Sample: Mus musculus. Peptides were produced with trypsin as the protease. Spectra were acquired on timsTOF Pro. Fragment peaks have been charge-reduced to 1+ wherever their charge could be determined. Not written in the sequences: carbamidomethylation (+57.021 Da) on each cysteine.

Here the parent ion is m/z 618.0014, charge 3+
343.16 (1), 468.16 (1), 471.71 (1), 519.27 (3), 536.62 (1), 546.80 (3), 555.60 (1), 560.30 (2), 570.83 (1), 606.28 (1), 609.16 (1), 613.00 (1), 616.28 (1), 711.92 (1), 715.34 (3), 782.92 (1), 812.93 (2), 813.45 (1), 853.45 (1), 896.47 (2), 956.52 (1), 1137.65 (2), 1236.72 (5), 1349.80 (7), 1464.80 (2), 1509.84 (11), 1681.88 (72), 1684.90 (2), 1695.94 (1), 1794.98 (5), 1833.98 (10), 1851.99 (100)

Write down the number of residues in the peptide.
Residue count: 16.

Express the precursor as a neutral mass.
Mass (neutral) 1850.982 Da, computed as (m/z − 1.00728) × 3.

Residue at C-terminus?
Lysine [K].

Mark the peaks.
{"343.16": "b4", "519.27": "y5", "560.30": "b10++", "616.28": "b6", "715.34": "b7", "812.93": "y13++", "853.45": "b15++", "896.47": "y7", "956.52": "b9", "1137.65": "y9", "1236.72": "y10", "1349.80": "y11", "1509.84": "y12", "1681.88": "y14", "1794.98": "y15", "1851.99": "precursor"}

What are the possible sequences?
GLGDCLVKIYK(+86.04)SDGIK, 90%